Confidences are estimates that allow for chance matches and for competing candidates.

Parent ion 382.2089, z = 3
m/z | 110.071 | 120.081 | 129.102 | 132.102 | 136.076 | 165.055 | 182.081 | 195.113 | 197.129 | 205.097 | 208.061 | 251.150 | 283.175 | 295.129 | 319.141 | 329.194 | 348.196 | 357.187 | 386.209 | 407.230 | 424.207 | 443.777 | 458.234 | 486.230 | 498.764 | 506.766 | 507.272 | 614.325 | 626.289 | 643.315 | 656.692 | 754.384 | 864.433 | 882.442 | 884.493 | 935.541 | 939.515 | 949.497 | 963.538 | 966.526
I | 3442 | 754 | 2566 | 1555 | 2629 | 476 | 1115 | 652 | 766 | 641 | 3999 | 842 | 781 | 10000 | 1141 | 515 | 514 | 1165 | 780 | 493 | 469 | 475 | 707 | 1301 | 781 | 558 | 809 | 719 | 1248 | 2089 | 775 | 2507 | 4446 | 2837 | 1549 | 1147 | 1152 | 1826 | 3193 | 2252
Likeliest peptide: REAEKVLHY
Confidence in the match: 99%
Modified residues: none; Molecular formula: C51H81N15O15; Share of listed intensity explained: 28%; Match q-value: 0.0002; From protein: Rab3 GTPase-activating protein catalytic subunit (RAB3GAP1, Q15042); Residues: 759-767; Protein's organism: Homo sapiens; Precursor neutral mass: 1143.605 Da; Stretches of unproven order: R1-A3, V6-L7
Fragment matches: 182.081: y1+ +Y | 319.141: y2+ +H | 357.187: b3+ +REA | 486.230: b4+ +E | 614.325: b5+ +K | 963.538: b8+ +VLH | 386.209: y6-NH3++ | 348.196: b6-H2O++ | 329.194: a3+ | 458.234: a4+ | 935.541: a8+ | 110.071: H immonium | 136.076: Y immonium

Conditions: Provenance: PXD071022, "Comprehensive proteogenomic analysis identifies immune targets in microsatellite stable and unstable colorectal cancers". Source species: Homo sapiens. Sample conditions: material: primary tumor tissue (colon); clinical group: colorectal signet ring cell carcinoma; extract: HLA class I peptides (W6/32 immunoprecipitation). These are peptides measured without any protease digest. The instrument was Orbitrap Ascend.